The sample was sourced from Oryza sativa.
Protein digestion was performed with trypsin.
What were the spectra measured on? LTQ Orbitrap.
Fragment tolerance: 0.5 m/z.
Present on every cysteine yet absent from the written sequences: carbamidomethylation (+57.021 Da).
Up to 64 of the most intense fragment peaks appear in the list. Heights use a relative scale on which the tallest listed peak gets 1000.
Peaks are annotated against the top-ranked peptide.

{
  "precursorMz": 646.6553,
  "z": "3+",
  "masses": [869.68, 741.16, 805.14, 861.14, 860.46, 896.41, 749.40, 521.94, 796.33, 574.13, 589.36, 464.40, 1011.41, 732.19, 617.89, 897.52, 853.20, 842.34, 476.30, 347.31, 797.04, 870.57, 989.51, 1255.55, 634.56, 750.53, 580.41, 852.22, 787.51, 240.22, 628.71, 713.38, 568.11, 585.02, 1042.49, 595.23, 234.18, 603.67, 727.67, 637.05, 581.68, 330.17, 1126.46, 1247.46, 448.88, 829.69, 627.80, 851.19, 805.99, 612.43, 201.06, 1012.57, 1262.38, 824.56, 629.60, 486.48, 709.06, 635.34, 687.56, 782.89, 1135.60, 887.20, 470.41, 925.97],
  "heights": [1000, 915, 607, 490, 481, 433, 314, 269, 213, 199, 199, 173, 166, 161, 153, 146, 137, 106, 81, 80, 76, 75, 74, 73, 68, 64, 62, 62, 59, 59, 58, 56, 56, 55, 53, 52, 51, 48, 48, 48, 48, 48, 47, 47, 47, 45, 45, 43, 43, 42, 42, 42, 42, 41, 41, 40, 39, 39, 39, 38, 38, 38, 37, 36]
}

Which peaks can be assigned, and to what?
234.18 -> y2, 347.31 -> y3, 476.30 -> y4, 589.36 -> y5, 749.40 -> y6, 896.41 -> y7, 448.88 -> y7++, 1011.41 -> y8, 1126.46 -> y9, 1255.55 -> y10, 741.16 -> y12++, 805.14 -> y13++, 869.68 -> y14++, 925.97 -> y15++, 617.89 -> y15+++, 201.06 -> b2, 464.40 -> b8++, 1042.49 -> b9, 521.94 -> b9++, 595.23 -> b10++, 796.33 -> b13++, 853.20 -> b14++, 860.46 -> y14-H2O++, 574.13 -> y14-H2O+++, 732.19 -> b12++ or y12-H2O++, 750.53 -> y6 isotope, 897.52 -> y7 isotope, 1012.57 -> y8 isotope

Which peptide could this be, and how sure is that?
SLEKPKEDDFCLELSK
Assignment confidence: 0.99